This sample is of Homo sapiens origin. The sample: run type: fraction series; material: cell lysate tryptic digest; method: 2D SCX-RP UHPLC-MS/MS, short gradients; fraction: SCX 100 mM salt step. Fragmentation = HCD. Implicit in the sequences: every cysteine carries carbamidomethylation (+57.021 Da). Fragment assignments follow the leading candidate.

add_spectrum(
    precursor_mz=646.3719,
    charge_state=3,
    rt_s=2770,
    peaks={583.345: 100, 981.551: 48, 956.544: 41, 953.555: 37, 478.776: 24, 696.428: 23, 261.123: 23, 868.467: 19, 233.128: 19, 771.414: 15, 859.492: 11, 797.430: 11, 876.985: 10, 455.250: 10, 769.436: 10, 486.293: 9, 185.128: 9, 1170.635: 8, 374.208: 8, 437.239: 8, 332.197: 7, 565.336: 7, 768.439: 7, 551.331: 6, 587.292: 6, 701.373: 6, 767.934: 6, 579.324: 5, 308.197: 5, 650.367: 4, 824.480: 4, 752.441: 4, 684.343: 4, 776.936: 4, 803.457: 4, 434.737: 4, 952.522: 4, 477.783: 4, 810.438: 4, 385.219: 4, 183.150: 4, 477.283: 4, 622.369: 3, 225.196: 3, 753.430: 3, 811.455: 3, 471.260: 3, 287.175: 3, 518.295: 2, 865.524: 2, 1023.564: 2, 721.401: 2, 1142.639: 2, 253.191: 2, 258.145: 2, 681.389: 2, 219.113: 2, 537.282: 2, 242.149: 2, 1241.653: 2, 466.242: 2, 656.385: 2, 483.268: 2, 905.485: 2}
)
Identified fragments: y4 (486.29) | y5 +P (583.35) | y6 +L (696.43) | y7 +Y (859.49) | y8 +P (956.54) | y8++ (478.78) | y13++ (767.93) | y14++ +A (803.46) | y15++ +F (876.99) | b2 +AL (185.13) | b3 +F (332.20) | b6 +APR (656.39) | b7 +D (771.41) | b8 +P (868.47) | b8++ (434.74) | b9 +I (981.55) | y2-H2O (258.15) | y5-H2O (565.34) | b4-H2O (385.22) | a9 (953.56) | FA internal (219.11) | PY-CO internal (233.13) | PY internal (261.12) | PIP internal (308.20) | IPY internal (374.21) | PPLE internal (437.24) | PRDP internal (466.24) | PIPY internal (471.26) | PRDPI internal (579.32) | y13++ isotope (768.44)
First choice: ALFAPRDPIPYLPPLEK
ID confidence: almost certain
Competing matches: nothing close
Elemental formula: C94H145N21O23
Theoretical neutral mass: 1936.0822 Da
Mass error: +6.0 ppm
Bond coverage: 11 of 16
Protein: U1 small nuclear ribonucleoprotein 70 kDa (SNRNP70, P08621)
Residues: 11-27
Protein's organism: Homo sapiens
Neutral mass: 1936.094 Da
Residues the ladder does not order: A1-L2, P5-R6, P14-K17